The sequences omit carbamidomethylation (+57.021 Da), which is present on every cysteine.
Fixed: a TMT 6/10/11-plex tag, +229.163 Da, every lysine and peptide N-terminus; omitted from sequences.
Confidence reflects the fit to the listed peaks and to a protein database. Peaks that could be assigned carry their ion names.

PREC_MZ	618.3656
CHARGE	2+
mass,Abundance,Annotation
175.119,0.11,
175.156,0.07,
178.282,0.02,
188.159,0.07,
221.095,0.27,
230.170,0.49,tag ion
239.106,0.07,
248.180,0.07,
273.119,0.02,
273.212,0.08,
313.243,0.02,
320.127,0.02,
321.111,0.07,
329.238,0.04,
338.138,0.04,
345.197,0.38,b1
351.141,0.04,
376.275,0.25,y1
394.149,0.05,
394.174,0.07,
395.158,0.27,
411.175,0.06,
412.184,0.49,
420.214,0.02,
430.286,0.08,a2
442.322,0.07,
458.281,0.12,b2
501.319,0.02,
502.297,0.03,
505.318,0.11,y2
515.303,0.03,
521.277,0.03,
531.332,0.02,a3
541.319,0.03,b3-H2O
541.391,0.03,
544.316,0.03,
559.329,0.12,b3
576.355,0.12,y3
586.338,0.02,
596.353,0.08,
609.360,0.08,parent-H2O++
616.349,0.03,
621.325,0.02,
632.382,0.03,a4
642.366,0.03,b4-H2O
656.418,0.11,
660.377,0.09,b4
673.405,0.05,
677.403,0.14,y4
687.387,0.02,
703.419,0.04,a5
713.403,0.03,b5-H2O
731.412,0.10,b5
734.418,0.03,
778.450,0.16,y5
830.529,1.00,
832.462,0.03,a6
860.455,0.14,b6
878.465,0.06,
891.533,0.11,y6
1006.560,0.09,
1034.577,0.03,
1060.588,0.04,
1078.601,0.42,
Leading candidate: DLTTAEK (99%)
Modified residues: only the fixed ones | Precursor mass error: -0.7 ppm | Explained intensity: 39% | Bond coverage: 6 of 6 | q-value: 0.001 | Taxon: Mus musculus | Neutral mass: 1234.717 Da

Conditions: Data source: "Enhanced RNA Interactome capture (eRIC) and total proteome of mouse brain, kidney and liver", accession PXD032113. Organism of origin: Mus musculus. Organ cryosections UV-crosslinked (254 nm) or not, lysed, poly(A) RNPs captured on LNA2.T beads and RNase-eluted; SP3 digestion, TMT10plex labelling, high-pH fractionation; nano-LC C18 on Orbitrap Fusion Lumos, positive DDA. Sample conditions: strain: C57BL/6J; genotype: wild type. Proteolytic enzyme: trypsin. Mass spectrometer: Orbitrap Fusion Lumos.